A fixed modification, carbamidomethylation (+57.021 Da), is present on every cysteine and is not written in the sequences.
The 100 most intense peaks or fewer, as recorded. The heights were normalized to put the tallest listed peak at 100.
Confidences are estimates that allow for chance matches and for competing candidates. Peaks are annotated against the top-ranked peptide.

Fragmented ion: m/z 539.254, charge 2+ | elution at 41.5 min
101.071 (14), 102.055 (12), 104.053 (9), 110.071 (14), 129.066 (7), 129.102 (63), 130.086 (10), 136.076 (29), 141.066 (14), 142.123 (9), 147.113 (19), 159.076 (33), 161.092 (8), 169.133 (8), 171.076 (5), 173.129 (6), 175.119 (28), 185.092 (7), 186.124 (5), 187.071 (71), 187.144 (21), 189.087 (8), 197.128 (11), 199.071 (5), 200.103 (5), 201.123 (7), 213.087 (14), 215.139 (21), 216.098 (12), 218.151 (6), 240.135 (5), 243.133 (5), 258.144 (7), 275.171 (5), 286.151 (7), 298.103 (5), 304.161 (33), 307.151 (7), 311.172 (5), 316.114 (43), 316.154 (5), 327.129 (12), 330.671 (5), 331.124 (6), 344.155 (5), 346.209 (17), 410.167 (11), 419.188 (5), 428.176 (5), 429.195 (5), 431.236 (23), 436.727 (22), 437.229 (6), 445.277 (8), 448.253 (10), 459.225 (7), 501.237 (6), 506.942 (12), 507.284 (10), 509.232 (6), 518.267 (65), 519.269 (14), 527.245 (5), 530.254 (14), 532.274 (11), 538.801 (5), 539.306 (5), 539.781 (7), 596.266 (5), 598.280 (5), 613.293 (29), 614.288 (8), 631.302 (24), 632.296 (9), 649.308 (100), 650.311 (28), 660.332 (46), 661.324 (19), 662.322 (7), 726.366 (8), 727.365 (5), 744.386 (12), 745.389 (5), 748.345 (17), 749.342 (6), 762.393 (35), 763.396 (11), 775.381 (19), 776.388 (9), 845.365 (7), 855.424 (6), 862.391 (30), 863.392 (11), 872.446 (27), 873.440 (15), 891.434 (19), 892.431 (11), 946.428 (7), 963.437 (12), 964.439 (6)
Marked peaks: 175.119 = y1 +R; 431.236 = y4 +GAQ; 518.267 = y5 +S; 649.308 = y6 +M; 762.393 = y7 +I; 891.434 = y8 +E; 187.071 = b2 +GE; 316.114 = b3 +E; 429.195 = b4 +I; 286.151 = y2-NH3; 501.237 = y5-NH3; 631.302 = y6-H2O; 316.154 = y6-H2O^2; 744.386 = y7-H2O; 298.103 = b3-H2O; 159.076 = a2; 216.098 = int SGA; 344.155 = int SGAQ; 101.071 = imm Q; 102.055 = imm E; 104.053 = imm M; 519.269 = y5 iso1; 650.311 = y6 iso1; 745.389 = y7-H2O iso1; 763.396 = y7 iso1; 892.431 = y8 iso1
Possible identities:
#1 GEEIMSGAQR 99%
Modifications: none | Intensity explained: 41% | Bonds covered: 6 of 9 | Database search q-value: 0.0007 | From protein: Aspartate--tRNA ligase, cytoplasmic (DPMN_074193, A0A9D3YEV3) | Protein positions: 447-456 | Measured neutral mass: 1076.493 Da | Order not shown by the fragments: G1-E2, G7-Q9
Looks chimeric with: KSDQATLPDNTVAQK (3+), giving 147.113 = y1; 275.171 = y2; 346.209 = y3; 445.277 = y4; 530.254 = b5; 872.446 = y8

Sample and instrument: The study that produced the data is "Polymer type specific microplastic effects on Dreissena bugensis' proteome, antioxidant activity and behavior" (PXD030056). The sample analysed here came from Dreissena rostriformis bugensis. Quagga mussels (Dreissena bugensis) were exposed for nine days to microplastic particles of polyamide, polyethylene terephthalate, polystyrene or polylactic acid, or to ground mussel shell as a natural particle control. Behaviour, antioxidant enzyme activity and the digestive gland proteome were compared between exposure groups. Experimental condition: material: digestive gland. Digestion was done with trypsin. Instrument of acquisition: Q Exactive HF-X.